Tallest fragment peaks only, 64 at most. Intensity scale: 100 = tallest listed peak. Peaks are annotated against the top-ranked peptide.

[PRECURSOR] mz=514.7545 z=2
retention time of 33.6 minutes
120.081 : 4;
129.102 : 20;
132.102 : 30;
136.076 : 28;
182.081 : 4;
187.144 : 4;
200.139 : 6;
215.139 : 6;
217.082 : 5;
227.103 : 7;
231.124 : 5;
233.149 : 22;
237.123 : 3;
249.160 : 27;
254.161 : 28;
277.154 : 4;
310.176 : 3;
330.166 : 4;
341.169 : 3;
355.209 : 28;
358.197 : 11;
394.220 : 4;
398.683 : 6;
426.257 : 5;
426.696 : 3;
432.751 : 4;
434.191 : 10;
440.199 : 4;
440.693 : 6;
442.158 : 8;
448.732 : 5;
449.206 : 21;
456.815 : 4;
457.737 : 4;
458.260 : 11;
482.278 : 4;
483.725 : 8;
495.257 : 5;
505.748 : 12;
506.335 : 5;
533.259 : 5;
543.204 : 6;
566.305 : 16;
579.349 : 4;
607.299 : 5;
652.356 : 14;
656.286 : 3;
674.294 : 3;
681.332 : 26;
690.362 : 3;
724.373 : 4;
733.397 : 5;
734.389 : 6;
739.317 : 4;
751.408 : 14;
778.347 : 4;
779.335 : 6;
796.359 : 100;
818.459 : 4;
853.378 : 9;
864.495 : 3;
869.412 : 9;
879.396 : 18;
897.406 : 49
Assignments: 132.10 (y1), 233.15 (y2), 674.29 (y6), 254.16 (b2), 355.21 (b3), 566.31 (b5), 681.33 (b6), 341.17 (b6 2+), 796.36 (b7), 398.68 (b7 2+), 897.41 (b8), 449.21 (b8 2+), 215.14 (y2-H2O), 330.17 (y3-H2O), 656.29 (y6-H2O), 778.35 (b7-H2O), 779.34 (b7-NH3), 879.40 (b8-H2O), 440.20 (b8-H2O 2+), 440.69 (b8-NH3 2+), 869.41 (a8), 505.75 (p-H2O 2+), 217.08 (int. DT), 442.16 (int. PNDD), 543.20 (int. PNDDT)
Proposed peptide: RPTPNDDTL
Match probability: 99%
Mods: none
Formula: C42H69N13O17
Theoretical neutral mass: 1027.4934 Da
Precursor error: +1.0 ppm
Intensity explained: 60%
Protein match: Hydroxymethylglutaryl-CoA synthase, cytoplasmic (HMGCS1, Q01581)
Measured neutral mass: 1027.494 Da
Residues whose order the peaks leave open: R1-P2, P4-N5
Likely also present: YIQKHPEL, charge 2, m/z 514.28; its peaks: 277.15 (b2), 358.20 (y3), 495.26 (y4), 751.41 (y6), 864.50 (y7)

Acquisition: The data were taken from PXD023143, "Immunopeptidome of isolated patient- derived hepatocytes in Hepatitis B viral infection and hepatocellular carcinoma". The sample was taken from Homo sapiens. Sample details: extract: HLA-I bound peptides (immunoprecipitation). No protease step here; the peptides were measured undigested. MS/MS on Orbitrap Fusion Lumos, fragmentation by HCD.